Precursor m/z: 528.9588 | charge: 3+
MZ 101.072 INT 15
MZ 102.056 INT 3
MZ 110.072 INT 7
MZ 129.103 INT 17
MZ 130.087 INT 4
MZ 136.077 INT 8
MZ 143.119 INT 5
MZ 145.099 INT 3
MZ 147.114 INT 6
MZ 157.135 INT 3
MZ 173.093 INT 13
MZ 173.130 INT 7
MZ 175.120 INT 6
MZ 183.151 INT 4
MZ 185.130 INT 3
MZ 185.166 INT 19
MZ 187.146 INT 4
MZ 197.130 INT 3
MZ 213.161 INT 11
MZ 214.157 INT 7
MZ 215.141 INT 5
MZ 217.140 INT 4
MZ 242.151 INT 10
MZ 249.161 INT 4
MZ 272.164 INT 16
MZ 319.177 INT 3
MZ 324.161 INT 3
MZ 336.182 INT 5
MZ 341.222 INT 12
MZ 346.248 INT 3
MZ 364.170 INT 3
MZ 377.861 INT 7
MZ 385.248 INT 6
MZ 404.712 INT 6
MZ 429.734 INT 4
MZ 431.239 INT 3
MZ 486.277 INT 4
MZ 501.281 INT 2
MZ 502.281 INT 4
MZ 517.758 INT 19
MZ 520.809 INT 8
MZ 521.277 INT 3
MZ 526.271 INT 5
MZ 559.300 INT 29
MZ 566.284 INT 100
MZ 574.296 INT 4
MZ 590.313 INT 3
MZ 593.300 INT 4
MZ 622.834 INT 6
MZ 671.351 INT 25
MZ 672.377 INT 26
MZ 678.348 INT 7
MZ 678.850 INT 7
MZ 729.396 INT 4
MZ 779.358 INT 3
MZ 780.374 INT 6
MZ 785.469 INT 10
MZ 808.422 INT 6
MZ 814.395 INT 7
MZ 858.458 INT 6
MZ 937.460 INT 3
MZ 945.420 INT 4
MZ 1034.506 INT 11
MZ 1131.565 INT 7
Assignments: 101.072 [imm. Q], 102.056 [imm. E], 110.072 [imm. H], 175.120 [y1], 185.166 [a2], 213.161 [b2], 214.157 [internal-LQ-28], 242.151 [internal-LQ], 324.161 [internal-PPE], 336.182 [y7^2], 341.222 [b3], 404.712 [y8^2], 517.758 [y10^2], 566.284 [y11^2], 574.296 [y6], 622.834 [y12^2], 671.351 [y7], 678.348 [y13-17^2], 678.850 [y13-17^2+i], 808.422 [y8], 937.460 [y9], 1034.506 [y10], 1131.565 [y11]
Match: VLQLPPEHPGSSAPR, very high
Mods: none | Elemental formula: C70H113N21O21 | Monoisotopic mass: 1583.8420 Da | Matched intensity: 53% | Organism: Acididesulfobacillus acetoxydans | Order not fixed by the main ion series: V1-L2, G10-P14
Likely co-fragmented peptide: TAVILGAGGAAR (2+), giving 173.093 [b2], 272.164 [b3], 385.248 [b4], 431.239 [y5], 502.281 [y6], 559.300 [y7], 785.469 [y9]

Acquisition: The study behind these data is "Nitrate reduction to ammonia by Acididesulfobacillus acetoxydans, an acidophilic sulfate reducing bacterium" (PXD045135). The specimen is from Acididesulfobacillus acetoxydans. Experimental condition: strain: DSM 29876; material: cells; medium: anoxic basal medium with glycerol and yeast extract; time: mid-exponential phase; treatment: nitrate as electron acceptor (20 mM nitrate). Enzyme used for proteolysis: trypsin. Mass spectrometer: Orbitrap Exploris 480. Fragmentation method: HCD.